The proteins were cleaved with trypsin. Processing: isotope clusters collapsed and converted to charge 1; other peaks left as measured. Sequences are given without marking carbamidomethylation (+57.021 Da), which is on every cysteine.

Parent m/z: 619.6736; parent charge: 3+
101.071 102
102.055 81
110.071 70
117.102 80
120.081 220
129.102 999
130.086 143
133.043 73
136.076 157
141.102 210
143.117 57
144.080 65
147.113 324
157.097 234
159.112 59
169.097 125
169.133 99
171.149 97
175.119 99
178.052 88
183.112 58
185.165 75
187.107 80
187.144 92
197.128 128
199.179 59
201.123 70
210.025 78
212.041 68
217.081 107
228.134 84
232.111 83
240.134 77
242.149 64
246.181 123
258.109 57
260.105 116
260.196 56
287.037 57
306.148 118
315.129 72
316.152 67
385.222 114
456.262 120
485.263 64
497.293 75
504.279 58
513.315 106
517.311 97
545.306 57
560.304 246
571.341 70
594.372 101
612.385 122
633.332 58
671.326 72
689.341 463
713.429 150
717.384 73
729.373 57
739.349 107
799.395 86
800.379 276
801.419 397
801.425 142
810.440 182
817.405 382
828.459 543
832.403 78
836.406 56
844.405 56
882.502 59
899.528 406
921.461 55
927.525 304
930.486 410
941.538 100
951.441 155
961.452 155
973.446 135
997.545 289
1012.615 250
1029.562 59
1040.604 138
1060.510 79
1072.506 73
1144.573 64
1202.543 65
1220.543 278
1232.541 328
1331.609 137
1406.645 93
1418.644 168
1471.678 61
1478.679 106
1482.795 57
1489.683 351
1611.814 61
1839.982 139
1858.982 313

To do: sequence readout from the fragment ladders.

The neutral mass of the precursor (m/z 619.6736, 3+) is 1855.999 Da.

y ladder, read from the C-terminal end, beginning with water plus a proton (19.018):
y1 147.113: +128.095 = K
y2 246.181: +99.068 = V
y(n) 560.304: +314.123 = perhaps Q + W (order unknown)
y(n) 689.341: +129.037 = E
y(n) 817.405: +128.064 = Q
y(n) 930.486: +113.081 = L/I
y(n) 1029.562: +99.076 = V
y(n) 1144.573: +115.011 = D
From: last y ion; to: whole peptide (MH+); difference: 712.43 = a gap, not read here

b series, reading in from the N-terminus, initial value a proton (1.007):
b(n) 385.222: +384.215 = a gap, not read here
b(n) 513.315: +128.093 = K
b(n) 612.385: +99.070 = V
b(n) 713.429: +101.044 = T
b(n) 828.459: +115.030 = D
b(n) 927.525: +99.066 = V
b(n) 1040.604: +113.079 = L/I
b(n) 1482.795: +442.191 = a gap, not read here
How far from the last b ion to MH+ minus water? 356.20 = a gap, not read here

Given the precursor mass, the b ion at 1482.795 and the y ion at 560.304 break bonds that are 185.09 apart: perhaps A + N, or G + Q (order unknown)
Given the precursor mass, the b ion at 1482.795 and the y ion at 246.181 break bonds that are 129.04 apart: E

What the steps support is {384.215}KVTDVLQE{185.09}EVK; they leave the rest open. Mass does not tell L from I, so L stands for either.

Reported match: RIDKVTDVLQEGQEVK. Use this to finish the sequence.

384.215: RID, 384.212 by calculation
185.09: GQ, 185.080 by calculation
Its calculated mass is 1856.000 Da, and the precursor gives 1855.999.

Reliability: 99%
Fragment ions:
- 101.071: Imm-Q
- 102.055: Imm-E
- 129.102: y1-H2O
- 130.086: y1-NH3
- 147.113: y1
- 246.181: y2
- 315.129: int. QEG
- 316.152: int. VTD
- 385.222: b3
- 485.263: y4-H2O
- 513.315: b4
- 560.304: y5
- 594.372: b5-H2O
- 612.385: b5
- 671.326: y6-H2O
- 689.341: y6
- 713.429: b6
- 799.395: y7-H2O
- 800.379: y7-NH3
- 810.440: b7-H2O
- 817.405: y7
- 828.459: b7
- 899.528: a8
- 927.525: b8
- 930.486: y8
- 1012.615: a9
- 1029.562: y9
- 1040.604: b9
- 1144.573: y10
- 1482.795: b13
- 1611.814: b14